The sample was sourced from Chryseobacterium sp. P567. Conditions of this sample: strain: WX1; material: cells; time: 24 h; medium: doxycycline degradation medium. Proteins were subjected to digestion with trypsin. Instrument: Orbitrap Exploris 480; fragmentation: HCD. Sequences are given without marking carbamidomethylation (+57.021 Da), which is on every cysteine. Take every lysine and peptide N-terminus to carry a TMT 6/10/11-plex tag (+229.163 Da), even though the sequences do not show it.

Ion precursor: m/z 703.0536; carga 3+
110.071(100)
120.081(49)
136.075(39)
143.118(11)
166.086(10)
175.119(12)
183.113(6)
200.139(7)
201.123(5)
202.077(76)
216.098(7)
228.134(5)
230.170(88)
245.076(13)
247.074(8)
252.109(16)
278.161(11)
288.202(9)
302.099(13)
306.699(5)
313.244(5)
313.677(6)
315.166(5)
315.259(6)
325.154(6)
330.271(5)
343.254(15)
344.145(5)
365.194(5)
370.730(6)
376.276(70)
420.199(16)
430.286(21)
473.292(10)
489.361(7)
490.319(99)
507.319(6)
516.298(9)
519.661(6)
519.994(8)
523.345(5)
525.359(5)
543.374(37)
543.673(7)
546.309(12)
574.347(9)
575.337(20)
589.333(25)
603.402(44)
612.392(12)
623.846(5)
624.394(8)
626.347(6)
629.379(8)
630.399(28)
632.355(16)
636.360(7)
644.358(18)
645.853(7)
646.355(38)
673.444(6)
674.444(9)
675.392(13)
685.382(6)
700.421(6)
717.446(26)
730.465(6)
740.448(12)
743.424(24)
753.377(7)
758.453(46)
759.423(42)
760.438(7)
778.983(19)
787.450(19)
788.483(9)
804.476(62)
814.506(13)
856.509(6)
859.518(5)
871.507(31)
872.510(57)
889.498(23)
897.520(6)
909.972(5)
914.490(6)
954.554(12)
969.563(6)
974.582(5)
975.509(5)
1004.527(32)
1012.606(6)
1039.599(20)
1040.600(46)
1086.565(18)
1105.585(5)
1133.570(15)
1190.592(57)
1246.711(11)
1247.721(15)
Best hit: ISISQMDEGISNLNK [0.99]
Precursor mass error: -0.3 ppm
Intensity explained: 41%
Bonds covered: 14 of 14
Source protein: HlyD family efflux transporter periplasmic adaptor subunit (EU348_20230, A0A411DSM0)
Neutral mass: 2106.139 Da
Residues the ladder does not order: none
Fragment ions: y2 at 490.319; intact tag at 230.170; y1 at 376.276; y5 at 804.476; b9 at 1190.592; b5 at 758.453; y3 at 603.402; b3 at 543.374; b7 at 1004.527; b4 at 630.399; y4 at 717.446; b6 at 889.498; b2 at 430.286; y5-NH3 at 787.450; b1 at 343.254; b8 at 1133.570; internal DEG at 302.099; b5-H2O at 740.448; b4-H2O at 612.392; y2-NH3 at 473.292; y4-NH3 at 700.421; a5 at 730.465; a1 at 315.259; internal ISN at 315.166; y7 at 974.582; b3-H2O at 525.359